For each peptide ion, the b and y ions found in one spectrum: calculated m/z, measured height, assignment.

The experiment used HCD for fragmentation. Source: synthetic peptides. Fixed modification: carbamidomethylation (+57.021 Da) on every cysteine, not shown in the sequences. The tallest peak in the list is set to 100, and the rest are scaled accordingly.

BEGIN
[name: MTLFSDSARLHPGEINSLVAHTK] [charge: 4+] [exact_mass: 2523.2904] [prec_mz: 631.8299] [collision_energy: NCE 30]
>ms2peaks
MZ=1168.63; I=13; assignment=y11
MZ=1090.07; I=55; assignment=y20(2+)
MZ=1016.53; I=90; assignment=y19(2+)
MZ=973.02; I=32; assignment=y18(2+)
MZ=928.95; I=12; assignment=b17(2+)
MZ=885.44; I=31; assignment=b16(2+)
MZ=869.48; I=48; assignment=y8
MZ=798.42; I=41; assignment=y22(3+)
MZ=764.74; I=58; assignment=y21(3+)
MZ=755.44; I=34; assignment=y7
MZ=727.05; I=44; assignment=y20(3+)
MZ=668.41; I=17; assignment=y6
MZ=633.35; I=100; assignment=y12(2+)
MZ=555.32; I=77; assignment=y5
MZ=456.26; I=48; assignment=y4
MZ=248.16; I=49; assignment=y2
MZ=233.10; I=46; assignment=b2
MZ=147.11; I=44; assignment=y1
END

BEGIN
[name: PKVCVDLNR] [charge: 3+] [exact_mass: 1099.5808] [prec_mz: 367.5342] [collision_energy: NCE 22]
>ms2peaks
MZ=875.44; I=1; assignment=y7
MZ=812.43; I=1; assignment=b7
MZ=776.37; I=3; assignment=y6
MZ=699.35; I=9; assignment=b6
MZ=616.34; I=10; assignment=y5
MZ=584.32; I=3; assignment=b5
MZ=517.27; I=100; assignment=y4
MZ=502.27; I=30; assignment=y8(2+)
MZ=485.25; I=14; assignment=b4
MZ=463.74; I=1; assignment=b8(2+)
MZ=438.22; I=3; assignment=y7(2+)
MZ=406.72; I=2; assignment=b7(2+)
MZ=402.25; I=72; assignment=y3
MZ=388.69; I=2; assignment=y6(2+)
MZ=350.18; I=34; assignment=b6(2+)
MZ=325.22; I=3; assignment=b3
MZ=308.67; I=2; assignment=y5(2+)
MZ=292.66; I=11; assignment=b5(2+)
MZ=289.16; I=35; assignment=y2
MZ=259.14; I=3; assignment=y4(2+)
MZ=243.13; I=4; assignment=b4(2+)
MZ=226.15; I=5; assignment=b2
MZ=201.63; I=5; assignment=y3(2+)
MZ=175.12; I=6; assignment=y1
END

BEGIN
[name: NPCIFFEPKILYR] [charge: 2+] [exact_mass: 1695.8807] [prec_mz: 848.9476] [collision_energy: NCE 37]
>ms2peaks
MZ=1485.79; I=5; assignment=y11
MZ=1325.76; I=26; assignment=y10
MZ=1212.68; I=95; assignment=y9
MZ=1065.61; I=60; assignment=y8
MZ=918.54; I=31; assignment=y7
MZ=789.50; I=100; assignment=y6
MZ=606.84; I=4; assignment=y9(2+)
MZ=564.35; I=3; assignment=y4
MZ=485.22; I=3; assignment=b4
MZ=451.27; I=12; assignment=y3
MZ=372.13; I=38; assignment=b3
MZ=338.18; I=5; assignment=y2
MZ=212.10; I=10; assignment=b2
MZ=175.12; I=19; assignment=y1
END

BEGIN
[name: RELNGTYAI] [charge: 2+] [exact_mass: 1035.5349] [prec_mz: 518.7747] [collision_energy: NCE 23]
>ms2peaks
MZ=905.45; I=75; assignment=b8
MZ=834.41; I=100; assignment=b7
MZ=671.35; I=35; assignment=b6
MZ=513.28; I=2; assignment=b4
MZ=453.23; I=25; assignment=b8(2+)
MZ=417.71; I=15; assignment=b7(2+)
MZ=366.20; I=7; assignment=y3
MZ=336.18; I=6; assignment=b6(2+)
MZ=203.14; I=46; assignment=y2
MZ=132.10; I=40; assignment=y1
END

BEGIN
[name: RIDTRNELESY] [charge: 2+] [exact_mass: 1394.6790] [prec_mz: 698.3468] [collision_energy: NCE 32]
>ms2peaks
MZ=1239.59; I=9; assignment=y10
MZ=1126.50; I=11; assignment=y9
MZ=1011.47; I=100; assignment=y8
MZ=910.43; I=5; assignment=y7
MZ=642.37; I=3; assignment=b5
MZ=607.81; I=18; assignment=b10(2+)
MZ=564.29; I=45; assignment=b9(2+)
MZ=499.77; I=9; assignment=b8(2+)
MZ=486.27; I=6; assignment=b4
MZ=443.23; I=30; assignment=b7(2+)
MZ=385.22; I=93; assignment=b3
MZ=378.71; I=7; assignment=b6(2+)
MZ=321.69; I=4; assignment=b5(2+)
MZ=270.19; I=7; assignment=b2
MZ=269.11; I=28; assignment=y2
MZ=182.08; I=21; assignment=y1
END

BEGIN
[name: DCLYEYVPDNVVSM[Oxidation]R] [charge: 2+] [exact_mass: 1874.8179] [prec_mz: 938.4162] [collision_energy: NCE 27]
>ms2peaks
MZ=1600.77; I=1; assignment=y13
MZ=1487.68; I=7; assignment=y12
MZ=1324.62; I=14; assignment=y11
MZ=1195.58; I=19; assignment=y10
MZ=1032.51; I=21; assignment=y9
MZ=943.39; I=9; assignment=b7
MZ=933.45; I=100; assignment=y8
MZ=844.32; I=14; assignment=b6
MZ=836.39; I=1; assignment=y7
MZ=721.37; I=6; assignment=y6
MZ=681.25; I=12; assignment=b5
MZ=552.21; I=10; assignment=b4
MZ=508.25; I=4; assignment=y4
MZ=467.23; I=1; assignment=y8(2+)
MZ=409.19; I=7; assignment=y3
MZ=389.15; I=27; assignment=b3
MZ=276.06; I=20; assignment=b2
MZ=175.12; I=1; assignment=y1
END

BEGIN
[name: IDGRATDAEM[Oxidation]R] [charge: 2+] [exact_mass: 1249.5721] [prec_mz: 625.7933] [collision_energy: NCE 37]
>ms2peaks
MZ=929.43; I=70; assignment=b9
MZ=809.35; I=11; assignment=y7
MZ=800.39; I=15; assignment=b8
MZ=738.31; I=6; assignment=y6
MZ=729.35; I=74; assignment=b7
MZ=637.26; I=2; assignment=y5
MZ=522.23; I=23; assignment=y4
MZ=511.74; I=100; assignment=y9(2+)
MZ=465.22; I=3; assignment=b9(2+)
MZ=442.24; I=11; assignment=b4
MZ=322.15; I=25; assignment=y2
MZ=229.12; I=8; assignment=b2
MZ=175.12; I=32; assignment=y1
END

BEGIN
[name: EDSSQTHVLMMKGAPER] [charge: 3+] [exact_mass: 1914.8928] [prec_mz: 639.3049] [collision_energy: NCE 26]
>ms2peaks
MZ=1259.54; I=10; assignment=b11
MZ=1131.60; I=2; assignment=y10
MZ=1128.50; I=9; assignment=b10
MZ=1032.53; I=8; assignment=y9
MZ=997.46; I=8; assignment=b9
MZ=919.45; I=10; assignment=y8
MZ=893.93; I=16; assignment=y16(2+)
MZ=884.37; I=6; assignment=b8
MZ=871.40; I=2; assignment=b16(2+)
MZ=836.42; I=63; assignment=y15(2+)
MZ=792.90; I=32; assignment=y14(2+)
MZ=788.41; I=13; assignment=y7
MZ=785.31; I=3; assignment=b7
MZ=758.35; I=2; assignment=b14(2+)
MZ=749.39; I=26; assignment=y13(2+)
MZ=694.32; I=2; assignment=b12(2+)
MZ=685.36; I=58; assignment=y12(2+)
MZ=657.37; I=22; assignment=y6
MZ=634.83; I=43; assignment=y11(2+)
MZ=566.30; I=16; assignment=y10(2+)
MZ=564.75; I=1; assignment=b10(2+)
MZ=547.20; I=2; assignment=b5
MZ=529.27; I=100; assignment=y5
MZ=516.77; I=19; assignment=y9(2+)
MZ=499.23; I=1; assignment=b9(2+)
MZ=472.25; I=7; assignment=y4
MZ=460.23; I=15; assignment=y8(2+)
MZ=401.21; I=16; assignment=y3
MZ=394.71; I=15; assignment=y7(2+)
MZ=332.11; I=4; assignment=b3
MZ=329.19; I=19; assignment=y6(2+)
MZ=245.08; I=15; assignment=b2
MZ=175.12; I=16; assignment=y1
END

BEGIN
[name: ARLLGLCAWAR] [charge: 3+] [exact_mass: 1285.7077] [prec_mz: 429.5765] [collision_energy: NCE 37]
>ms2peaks
MZ=855.49; I=1; assignment=b8
MZ=833.41; I=1; assignment=y7
MZ=784.45; I=3; assignment=b7
MZ=776.39; I=1; assignment=y6
MZ=663.30; I=34; assignment=y5
MZ=624.42; I=28; assignment=b6
MZ=530.29; I=1; assignment=y9(2+)
MZ=511.34; I=100; assignment=b5
MZ=503.27; I=70; assignment=y4
MZ=454.31; I=8; assignment=b4
MZ=432.24; I=53; assignment=y3
MZ=341.23; I=9; assignment=b3
MZ=332.16; I=2; assignment=y5(2+)
MZ=312.71; I=1; assignment=b6(2+)
MZ=256.17; I=1; assignment=b5(2+)
MZ=252.14; I=1; assignment=y4(2+)
MZ=246.16; I=31; assignment=y2
MZ=228.15; I=17; assignment=b2
MZ=216.62; I=1; assignment=y3(2+)
MZ=175.12; I=44; assignment=y1
END

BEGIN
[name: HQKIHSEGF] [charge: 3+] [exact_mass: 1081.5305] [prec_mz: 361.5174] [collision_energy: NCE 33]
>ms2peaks
MZ=507.30; I=11; assignment=b4
MZ=459.23; I=14; assignment=b8(2+)
MZ=366.20; I=14; assignment=b6(2+)
MZ=322.68; I=21; assignment=b5(2+)
MZ=266.12; I=37; assignment=b2
MZ=166.09; I=100; assignment=y1
END

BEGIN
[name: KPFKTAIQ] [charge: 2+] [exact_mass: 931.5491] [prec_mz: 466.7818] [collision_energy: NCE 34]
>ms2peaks
MZ=804.46; I=41; assignment=y7
MZ=786.49; I=28; assignment=b7
MZ=707.41; I=12; assignment=y6
MZ=673.40; I=16; assignment=b6
MZ=602.37; I=2; assignment=b5
MZ=560.34; I=9; assignment=y5
MZ=501.32; I=4; assignment=b4
MZ=432.25; I=2; assignment=y4
MZ=402.73; I=18; assignment=y7(2+)
MZ=393.75; I=4; assignment=b7(2+)
MZ=373.22; I=26; assignment=b3
MZ=260.16; I=12; assignment=y2
MZ=226.15; I=8; assignment=b2
MZ=147.08; I=100; assignment=y1
END

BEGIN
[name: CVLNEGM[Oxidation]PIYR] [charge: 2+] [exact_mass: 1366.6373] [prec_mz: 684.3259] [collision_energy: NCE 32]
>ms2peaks
MZ=1207.61; I=2; assignment=y10
MZ=1108.55; I=59; assignment=y9
MZ=995.46; I=47; assignment=y8
MZ=881.42; I=21; assignment=y7
MZ=752.38; I=40; assignment=y6
MZ=695.35; I=5; assignment=y5
MZ=616.28; I=5; assignment=b5
MZ=548.32; I=48; assignment=y4
MZ=498.23; I=1; assignment=y8(2+)
MZ=487.23; I=3; assignment=b4
MZ=373.19; I=19; assignment=b3
MZ=338.18; I=15; assignment=y2
MZ=260.11; I=100; assignment=b2
MZ=175.12; I=14; assignment=y1
END

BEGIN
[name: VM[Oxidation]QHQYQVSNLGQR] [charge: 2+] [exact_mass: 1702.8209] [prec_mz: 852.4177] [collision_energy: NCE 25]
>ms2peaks
MZ=1529.72; I=14; assignment=b13
MZ=1457.72; I=24; assignment=y12
MZ=1344.64; I=20; assignment=b11
MZ=1329.67; I=36; assignment=y11
MZ=1231.55; I=14; assignment=b10
MZ=1192.61; I=89; assignment=y10
MZ=1117.51; I=7; assignment=b9
MZ=1064.55; I=100; assignment=y9
MZ=1030.48; I=48; assignment=b8
MZ=931.41; I=39; assignment=b7
MZ=901.48; I=59; assignment=y8
MZ=803.35; I=24; assignment=b6
MZ=802.88; I=59; assignment=y13(2+)
MZ=773.43; I=41; assignment=y7
MZ=729.37; I=76; assignment=y12(2+)
MZ=674.36; I=77; assignment=y6
MZ=665.34; I=80; assignment=y11(2+)
MZ=640.29; I=61; assignment=b5
MZ=587.33; I=21; assignment=y5
MZ=512.23; I=53; assignment=b4
MZ=473.28; I=12; assignment=y4
MZ=375.17; I=14; assignment=b3
MZ=360.20; I=42; assignment=y3
MZ=247.11; I=16; assignment=b2
MZ=175.12; I=17; assignment=y1
END